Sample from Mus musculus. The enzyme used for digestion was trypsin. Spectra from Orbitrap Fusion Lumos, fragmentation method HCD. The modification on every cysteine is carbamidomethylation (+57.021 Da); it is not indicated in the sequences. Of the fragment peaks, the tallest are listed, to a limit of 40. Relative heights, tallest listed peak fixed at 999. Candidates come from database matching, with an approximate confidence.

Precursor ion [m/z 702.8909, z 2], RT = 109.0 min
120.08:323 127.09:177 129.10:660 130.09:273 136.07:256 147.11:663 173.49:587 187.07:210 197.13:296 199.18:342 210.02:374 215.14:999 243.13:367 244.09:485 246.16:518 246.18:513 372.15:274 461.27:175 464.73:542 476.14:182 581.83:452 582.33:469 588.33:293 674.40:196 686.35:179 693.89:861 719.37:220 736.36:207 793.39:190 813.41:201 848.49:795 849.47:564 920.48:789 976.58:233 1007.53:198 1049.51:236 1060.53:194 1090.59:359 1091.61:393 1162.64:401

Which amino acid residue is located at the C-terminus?
Lysine, K.

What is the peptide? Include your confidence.
* EIADKFINEVVK - confident, 99%

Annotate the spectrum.
147.11,y1 +K
246.18,y2 +V
588.33,y5 +NEV
848.49,y7 +FI
976.58,y8 +K
1091.61,y9 +D
1162.64,y10 +A
581.83,y10²⁺
243.13,b2 +EI
1060.53,b9
129.10,y1-H2O
130.09,y1-NH3
686.35,b6-H2O
215.14,a2
693.89,precursor-H2O²⁺
187.07,internal AD
244.09,internal NE
120.08,imm. F
582.33,y10²⁺ 13C

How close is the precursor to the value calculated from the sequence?
The error is +0.9 ppm relative to the theoretical m/z of 702.8903.

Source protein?
4-trimethylaminobutyraldehyde dehydrogenase (Aldh9a1, Q9JLJ2), residues 299 to 310.